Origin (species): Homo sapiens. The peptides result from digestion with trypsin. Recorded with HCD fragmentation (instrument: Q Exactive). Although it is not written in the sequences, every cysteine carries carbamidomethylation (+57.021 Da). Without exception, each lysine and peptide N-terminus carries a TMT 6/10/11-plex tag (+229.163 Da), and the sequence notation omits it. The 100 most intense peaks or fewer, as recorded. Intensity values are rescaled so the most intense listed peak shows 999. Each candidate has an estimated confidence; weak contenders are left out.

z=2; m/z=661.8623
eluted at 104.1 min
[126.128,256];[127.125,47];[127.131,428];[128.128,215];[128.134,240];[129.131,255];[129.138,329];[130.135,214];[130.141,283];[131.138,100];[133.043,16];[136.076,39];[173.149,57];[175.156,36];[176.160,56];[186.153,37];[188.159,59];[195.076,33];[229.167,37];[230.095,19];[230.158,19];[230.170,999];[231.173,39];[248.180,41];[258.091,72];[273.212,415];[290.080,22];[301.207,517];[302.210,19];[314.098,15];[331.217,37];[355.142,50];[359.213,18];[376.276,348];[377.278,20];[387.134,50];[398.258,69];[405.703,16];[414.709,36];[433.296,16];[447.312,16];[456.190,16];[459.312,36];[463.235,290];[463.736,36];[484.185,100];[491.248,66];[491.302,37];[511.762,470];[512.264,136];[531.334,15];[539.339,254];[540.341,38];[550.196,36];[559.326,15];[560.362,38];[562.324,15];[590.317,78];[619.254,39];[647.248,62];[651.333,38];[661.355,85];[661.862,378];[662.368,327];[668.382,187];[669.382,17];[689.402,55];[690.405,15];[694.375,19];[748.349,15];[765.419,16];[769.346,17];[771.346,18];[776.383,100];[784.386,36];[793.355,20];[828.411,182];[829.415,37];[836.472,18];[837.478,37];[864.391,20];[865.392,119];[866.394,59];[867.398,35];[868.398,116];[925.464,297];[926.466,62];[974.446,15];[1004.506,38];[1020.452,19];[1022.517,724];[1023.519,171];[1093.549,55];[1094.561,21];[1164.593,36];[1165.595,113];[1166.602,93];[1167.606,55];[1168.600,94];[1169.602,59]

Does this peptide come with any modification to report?
Negative.

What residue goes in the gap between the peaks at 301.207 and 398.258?
Delta = 97.051; match: proline (P) (residue mass 97.053).

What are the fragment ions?
376.28: y1, 539.34: y2, 668.38: y3, 828.41: y4, 414.71: y4(2+), 925.46: y5, 463.24: y5(2+), 1022.52: y6, 511.76: y6(2+), 301.21: b1, 398.26: b2, 784.39: b5, 405.70: y4-H2O(2+), 1004.51: y6-H2O, 273.21: a1, 661.86: prec(2+), 230.10: PC-CO internal, 258.09: PC internal, 290.08: CE internal, 355.14: PPC internal, 387.13: PCE internal, 484.19: PPCE internal, 550.20: PCEY internal, 647.25: PPCEY internal, 133.04: immonium C(cam), 136.08: immonium Y, 230.17: cleaved tag, 126.13: reporter, 127.13: reporter, 127.13: reporter, 128.13: reporter, 128.13: reporter, 129.13: reporter, 129.14: reporter, 130.14: reporter, 130.14: reporter, 131.14: reporter, 231.17: cleaved tag isotope, 302.21: b1 isotope, 377.28: y1 isotope, 463.74: y5(2+) isotope, 512.26: y6(2+) isotope, 540.34: y2 isotope, 662.37: prec(2+) isotope, 669.38: y3 isotope, 829.42: y4 isotope, 926.47: y5 isotope, 1023.52: y6 isotope

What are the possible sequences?
APPCEYK [very strong]